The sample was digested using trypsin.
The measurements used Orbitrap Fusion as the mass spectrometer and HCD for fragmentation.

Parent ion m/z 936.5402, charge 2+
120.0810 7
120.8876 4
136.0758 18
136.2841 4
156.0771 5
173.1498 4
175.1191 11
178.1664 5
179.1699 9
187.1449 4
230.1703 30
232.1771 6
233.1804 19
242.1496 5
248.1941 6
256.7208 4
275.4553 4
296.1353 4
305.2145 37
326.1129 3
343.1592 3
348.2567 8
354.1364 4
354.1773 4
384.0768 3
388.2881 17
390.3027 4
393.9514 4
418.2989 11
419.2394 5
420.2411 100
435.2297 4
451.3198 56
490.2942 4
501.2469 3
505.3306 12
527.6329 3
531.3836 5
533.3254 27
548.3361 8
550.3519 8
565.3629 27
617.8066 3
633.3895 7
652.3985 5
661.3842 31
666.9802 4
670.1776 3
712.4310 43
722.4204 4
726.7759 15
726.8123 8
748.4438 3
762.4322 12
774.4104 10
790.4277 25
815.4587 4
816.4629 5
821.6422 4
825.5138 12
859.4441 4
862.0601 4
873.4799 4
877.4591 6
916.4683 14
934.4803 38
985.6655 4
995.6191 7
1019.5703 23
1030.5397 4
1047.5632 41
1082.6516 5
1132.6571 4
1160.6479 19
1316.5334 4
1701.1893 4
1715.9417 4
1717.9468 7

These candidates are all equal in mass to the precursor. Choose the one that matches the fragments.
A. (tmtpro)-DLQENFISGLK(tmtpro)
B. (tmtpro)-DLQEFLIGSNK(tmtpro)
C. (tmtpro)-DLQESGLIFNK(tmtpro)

Option C: (tmtpro)-DLQESGLIFNK(tmtpro). Matches among the b and y ions: 6 for A, 8 for B and 14 for C.

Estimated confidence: 99%
Interpreted peaks: 120.0810: immonium F, 242.1496: internal-LQ, 305.2145: cleaved tag, 420.2411: b1, 451.3198: y1, 505.3306: a2, 533.3254: b2, 548.3361: y2-NH3, 565.3629: y2, 633.3895: a3, 661.3842: b3, 712.4310: y3, 762.4322: a4, 790.4277: b4, 825.5138: y4, 859.4441: b5-H2O, 877.4591: b5, 916.4683: b6-H2O, 934.4803: b6, 995.6191: y6, 1019.5703: a7, 1030.5397: b7-NH3, 1047.5632: b7, 1082.6516: y7, 1132.6571: a8, 1160.6479: b8